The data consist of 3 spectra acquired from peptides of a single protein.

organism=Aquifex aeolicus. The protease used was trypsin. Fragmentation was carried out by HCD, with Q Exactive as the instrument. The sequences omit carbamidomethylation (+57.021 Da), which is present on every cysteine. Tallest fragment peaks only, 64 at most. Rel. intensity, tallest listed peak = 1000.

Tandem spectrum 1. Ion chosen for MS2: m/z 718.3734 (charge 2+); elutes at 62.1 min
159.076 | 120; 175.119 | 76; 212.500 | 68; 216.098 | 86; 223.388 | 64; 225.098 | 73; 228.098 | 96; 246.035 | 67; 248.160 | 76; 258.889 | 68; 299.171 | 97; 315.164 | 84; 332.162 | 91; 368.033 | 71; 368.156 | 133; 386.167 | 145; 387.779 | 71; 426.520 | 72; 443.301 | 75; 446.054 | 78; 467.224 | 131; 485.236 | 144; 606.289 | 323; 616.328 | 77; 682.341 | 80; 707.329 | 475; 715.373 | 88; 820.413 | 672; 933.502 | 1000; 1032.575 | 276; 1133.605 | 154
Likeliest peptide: SAGSTVIITGTSGER, probability 99%
Identified fragments: 159.076: b2 | 175.119: y1 | 216.098: b3 | 386.167: b5-H2O | 485.236: b6-H2O | 606.289: y6 | 616.328: b7 | 707.329: y7 | 820.413: y8 | 933.502: y9 | 1032.575: y10 | 1133.605: y11

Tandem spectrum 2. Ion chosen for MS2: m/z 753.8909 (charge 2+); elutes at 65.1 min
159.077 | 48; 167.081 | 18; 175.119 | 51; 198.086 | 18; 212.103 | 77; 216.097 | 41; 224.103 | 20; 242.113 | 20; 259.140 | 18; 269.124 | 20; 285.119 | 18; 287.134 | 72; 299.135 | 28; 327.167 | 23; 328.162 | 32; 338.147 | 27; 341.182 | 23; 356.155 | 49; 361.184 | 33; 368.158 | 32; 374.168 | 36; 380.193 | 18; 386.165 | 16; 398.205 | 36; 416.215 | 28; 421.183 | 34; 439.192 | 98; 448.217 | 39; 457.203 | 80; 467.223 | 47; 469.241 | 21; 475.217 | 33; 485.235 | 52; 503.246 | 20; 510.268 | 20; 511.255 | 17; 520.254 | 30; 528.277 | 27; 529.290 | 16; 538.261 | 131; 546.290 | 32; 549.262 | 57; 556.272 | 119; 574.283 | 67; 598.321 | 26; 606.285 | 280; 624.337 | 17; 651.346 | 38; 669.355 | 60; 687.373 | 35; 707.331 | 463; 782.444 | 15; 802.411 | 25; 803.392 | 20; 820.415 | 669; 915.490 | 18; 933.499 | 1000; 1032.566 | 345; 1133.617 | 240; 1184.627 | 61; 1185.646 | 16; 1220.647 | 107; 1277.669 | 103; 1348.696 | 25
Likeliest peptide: ASAGSTVIITGTSGER, probability 99%
Identified fragments: 159.077: b2 | 175.119: y1 | 198.086: SAG-H2O internal | 212.103: b3-H2O | 216.097: SAG internal | 259.140: a4 | 269.124: b4-H2O | 287.134: b4 | 356.155: b5-H2O | 361.184: y3 | 374.168: b5 | 448.217: y4 | 457.203: b6-H2O | 475.217: b6 | 546.290: a7 | 549.262: y5 | 556.272: b7-H2O | 574.283: b7 | 606.285: y6 | 669.355: b8-H2O | 687.373: b8 | 707.331: y7 | 782.444: b9-H2O | 802.411: y8-H2O | 803.392: y8-NH3 | 820.415: y8 | 915.490: y9-H2O | 933.499: y9 | 1032.566: y10 | 1133.617: y11 | 1220.647: y12 | 1277.669: y13 | 1348.696: y14

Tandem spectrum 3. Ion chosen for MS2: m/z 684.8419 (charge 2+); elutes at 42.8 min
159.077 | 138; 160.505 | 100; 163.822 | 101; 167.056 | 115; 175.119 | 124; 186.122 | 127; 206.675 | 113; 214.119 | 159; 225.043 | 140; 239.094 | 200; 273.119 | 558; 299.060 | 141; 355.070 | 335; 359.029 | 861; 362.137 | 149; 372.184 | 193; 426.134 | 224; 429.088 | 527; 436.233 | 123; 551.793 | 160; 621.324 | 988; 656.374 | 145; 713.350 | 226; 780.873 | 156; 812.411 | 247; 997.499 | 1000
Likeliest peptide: TGNVGQVNYSTTK, probability 99%
Identified fragments: 159.077: b2 | 273.119: b3 | 372.184: b4 | 436.233: y4 | 713.350: y6 | 812.411: y7 | 997.499: y9

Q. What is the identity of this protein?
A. 3-oxoacyl-[acyl-carrier-protein] reductase FabG (fabG, O67610).

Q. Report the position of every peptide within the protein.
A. ASAGSTVIITGTSGER (28-43), SAGSTVIITGTSGER (29-43), TGNVGQVNYSTTK (149-161).

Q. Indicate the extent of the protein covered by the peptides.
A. Coverage: 29 of 248 residues, 12%.